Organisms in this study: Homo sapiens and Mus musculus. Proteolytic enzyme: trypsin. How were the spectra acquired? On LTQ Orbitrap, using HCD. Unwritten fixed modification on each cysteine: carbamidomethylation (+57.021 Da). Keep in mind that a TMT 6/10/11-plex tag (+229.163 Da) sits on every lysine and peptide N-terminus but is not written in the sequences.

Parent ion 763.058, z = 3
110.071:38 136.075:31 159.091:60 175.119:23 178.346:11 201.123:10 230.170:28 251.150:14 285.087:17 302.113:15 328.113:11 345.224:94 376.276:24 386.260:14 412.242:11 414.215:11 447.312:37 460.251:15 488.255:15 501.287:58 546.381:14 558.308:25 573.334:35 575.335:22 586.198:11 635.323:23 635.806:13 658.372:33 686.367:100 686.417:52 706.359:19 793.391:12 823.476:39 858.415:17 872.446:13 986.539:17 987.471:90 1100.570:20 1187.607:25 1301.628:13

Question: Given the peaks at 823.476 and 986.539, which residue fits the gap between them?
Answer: The spacing comes out at 163.063. That corresponds to tyrosine (Y), residue mass 163.063.

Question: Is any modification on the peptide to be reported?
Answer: No modification to report.

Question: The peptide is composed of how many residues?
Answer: 18 residues.

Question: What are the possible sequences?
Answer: GVDGQWDLSNYHLLDLGR
Match confidence: secure, 99%

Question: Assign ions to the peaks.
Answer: 175.119 y(1), 345.224 y(3), 460.251 y(4), 573.334 y(5), 686.417 y(6), 823.476 y(7), 412.242 y(7)++, 986.539 y(8), 386.260 b(2), 501.287 b(3), 558.308 b(4), 686.367 b(5), 872.446 b(6), 987.471 b(7), 1301.628 b(10), 658.372 a(5), 201.123 internal-LS, 251.150 internal-HL, 302.113 internal-WD, 414.215 internal-YHL, 110.071 imm. H, 136.075 imm. Y, 159.091 imm. W, 230.170 intact tag

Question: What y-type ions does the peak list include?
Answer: y1, y3, y4, y5, y6, y7 and y8.